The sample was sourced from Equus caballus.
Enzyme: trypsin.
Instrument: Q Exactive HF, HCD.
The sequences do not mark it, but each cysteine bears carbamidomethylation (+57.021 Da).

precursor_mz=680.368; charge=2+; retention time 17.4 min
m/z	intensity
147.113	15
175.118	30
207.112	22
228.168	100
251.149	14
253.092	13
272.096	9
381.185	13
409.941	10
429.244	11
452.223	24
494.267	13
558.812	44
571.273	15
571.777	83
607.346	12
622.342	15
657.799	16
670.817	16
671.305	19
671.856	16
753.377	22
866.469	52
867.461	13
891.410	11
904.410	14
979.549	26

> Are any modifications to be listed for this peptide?
None.

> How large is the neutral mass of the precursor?
1358.721 Da = 2 × (m/z − 1.00728).

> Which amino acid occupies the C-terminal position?
Lysine (K).

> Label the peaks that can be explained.
147.11 = y1 | 228.17 = y2-H2O | 381.19 = b3 | 494.27 = b4 | 558.81 = y10^2+ | 607.35 = b5 | 622.34 = y6 | 671.86 = p-NH3^2+ | 753.38 = y7 | 866.47 = y8 | 979.55 = y9

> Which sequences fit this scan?
KDHLLMSTSTVK (secure, 99%)

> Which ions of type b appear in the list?
b3, b4 and b5.

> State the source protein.
Lipocalin 15 (LCN15, A0A9L0RF79), residues 43 to 54.

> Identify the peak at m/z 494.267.
It is b4 at m/z 494.267: the first 4 residues (KDHL), charge 1+.